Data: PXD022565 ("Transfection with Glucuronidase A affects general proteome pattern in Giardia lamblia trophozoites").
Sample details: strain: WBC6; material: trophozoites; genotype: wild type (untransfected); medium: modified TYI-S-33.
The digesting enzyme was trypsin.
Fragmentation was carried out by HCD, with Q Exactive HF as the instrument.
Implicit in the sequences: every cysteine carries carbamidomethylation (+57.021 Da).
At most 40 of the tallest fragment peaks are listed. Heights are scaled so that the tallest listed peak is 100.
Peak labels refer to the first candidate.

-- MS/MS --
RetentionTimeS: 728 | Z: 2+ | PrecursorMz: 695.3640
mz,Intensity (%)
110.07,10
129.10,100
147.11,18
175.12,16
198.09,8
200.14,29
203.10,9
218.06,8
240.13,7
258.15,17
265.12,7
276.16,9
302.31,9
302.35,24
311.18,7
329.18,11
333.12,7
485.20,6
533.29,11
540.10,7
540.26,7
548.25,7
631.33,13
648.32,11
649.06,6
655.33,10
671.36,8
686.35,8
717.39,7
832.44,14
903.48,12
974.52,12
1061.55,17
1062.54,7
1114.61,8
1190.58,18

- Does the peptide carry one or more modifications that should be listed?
  None to report.

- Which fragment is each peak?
  129.10 -> y1-H2O+; 147.11 -> y1+; 200.14 -> b2+; 258.15 -> y2-H2O+; 276.16 -> y2+; 329.18 -> b3+; 533.29 -> y4+; 648.32 -> y5+; 832.44 -> y7+; 903.48 -> y8+; 974.52 -> y9+; 1061.55 -> y10+; 1190.58 -> y11+

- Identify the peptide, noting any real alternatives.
  AKESAALADKEEK (firm, 99%)

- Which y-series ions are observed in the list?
  y1, y2, y4, y5, y7, y8, y9, y10 and y11.

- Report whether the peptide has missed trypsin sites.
  Yes, 2; the enzyme did not cut after K2 and K10.

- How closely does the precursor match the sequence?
  Referenced to the computed m/z of 695.3646, the error is -0.9 ppm.